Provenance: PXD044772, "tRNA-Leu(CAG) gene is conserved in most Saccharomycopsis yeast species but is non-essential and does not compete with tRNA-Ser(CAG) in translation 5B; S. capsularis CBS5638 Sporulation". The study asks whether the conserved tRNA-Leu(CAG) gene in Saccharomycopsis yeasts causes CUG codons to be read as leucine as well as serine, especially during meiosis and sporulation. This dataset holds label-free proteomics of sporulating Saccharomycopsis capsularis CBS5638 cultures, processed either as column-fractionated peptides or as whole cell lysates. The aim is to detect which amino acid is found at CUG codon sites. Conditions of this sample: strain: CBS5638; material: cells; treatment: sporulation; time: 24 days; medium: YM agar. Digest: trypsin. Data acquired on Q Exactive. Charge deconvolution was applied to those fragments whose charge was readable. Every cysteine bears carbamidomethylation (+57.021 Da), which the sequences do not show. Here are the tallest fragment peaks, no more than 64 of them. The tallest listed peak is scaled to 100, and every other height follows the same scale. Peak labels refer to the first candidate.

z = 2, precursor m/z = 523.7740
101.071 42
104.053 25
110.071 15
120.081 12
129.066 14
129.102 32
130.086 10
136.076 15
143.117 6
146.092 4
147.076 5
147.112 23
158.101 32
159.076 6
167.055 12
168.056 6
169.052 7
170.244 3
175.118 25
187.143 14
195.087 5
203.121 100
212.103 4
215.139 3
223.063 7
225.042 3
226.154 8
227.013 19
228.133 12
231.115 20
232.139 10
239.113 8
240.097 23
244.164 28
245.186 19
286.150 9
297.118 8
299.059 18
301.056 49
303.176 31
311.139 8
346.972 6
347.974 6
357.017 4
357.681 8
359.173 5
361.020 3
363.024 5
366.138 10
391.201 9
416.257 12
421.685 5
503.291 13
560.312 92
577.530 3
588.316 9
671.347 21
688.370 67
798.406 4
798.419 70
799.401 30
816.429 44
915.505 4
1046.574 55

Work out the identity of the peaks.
{"y1": 175.118, "y2": 232.139, "y3": 303.176, "y4": 416.257, "y5": 503.291, "y6": 560.312, "y7": 688.370, "y8": 816.429, "y9": 915.505, "b2": 231.115, "b3": 359.173, "y3-NH3": 286.150, "y7-NH3": 671.347, "y8-H2O": 798.419, "y8-NH3": 799.401, "a2": 203.121, "internal AG": 129.066, "internal VQ": 228.133, "imm Q": 101.071, "imm M": 104.053}

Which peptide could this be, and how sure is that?
MVQQGSIAGR
Confidence: 99%